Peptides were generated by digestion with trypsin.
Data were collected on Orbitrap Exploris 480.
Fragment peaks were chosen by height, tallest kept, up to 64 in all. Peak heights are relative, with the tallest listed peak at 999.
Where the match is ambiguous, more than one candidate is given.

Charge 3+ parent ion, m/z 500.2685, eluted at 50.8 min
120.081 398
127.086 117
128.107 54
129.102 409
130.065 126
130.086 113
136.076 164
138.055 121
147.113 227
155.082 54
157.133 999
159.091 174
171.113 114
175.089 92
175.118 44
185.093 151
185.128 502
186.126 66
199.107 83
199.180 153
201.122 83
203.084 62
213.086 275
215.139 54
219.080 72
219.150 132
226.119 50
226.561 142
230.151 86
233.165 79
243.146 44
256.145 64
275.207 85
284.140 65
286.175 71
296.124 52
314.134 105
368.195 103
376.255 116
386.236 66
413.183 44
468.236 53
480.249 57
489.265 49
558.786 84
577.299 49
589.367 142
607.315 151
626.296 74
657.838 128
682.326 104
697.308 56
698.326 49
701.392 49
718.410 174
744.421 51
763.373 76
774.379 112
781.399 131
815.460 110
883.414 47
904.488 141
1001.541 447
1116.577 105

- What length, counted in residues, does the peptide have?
  Peptide length = 13 residues.

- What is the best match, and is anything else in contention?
  1) ALTPDPWENVTKK (99%)

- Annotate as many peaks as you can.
  129.10	y1-H2O
130.09	y1-NH3
147.11	y1
157.13	a2
159.09	imm. W
171.11	int. TP-CO
185.09	int. PD-CO
185.13	b2
199.11	int. TP
201.12	int. VT
213.09	int. PD
215.14	int. LT
230.15	int. TK
256.15	int. PW-CO
275.21	y2
284.14	int. PW
286.18	b3
296.12	int. TPD-H2O
314.13	int. TPD
376.26	y3
413.18	int. PWE
480.25	b5-H2O
558.79	y9(2+)
577.30	b6-H2O
589.37	y5
607.32	y10(2+)
626.30	int. PWENV
657.84	y11(2+)
718.41	y6
763.37	b7-H2O
904.49	y7
1001.54	y8
1116.58	y9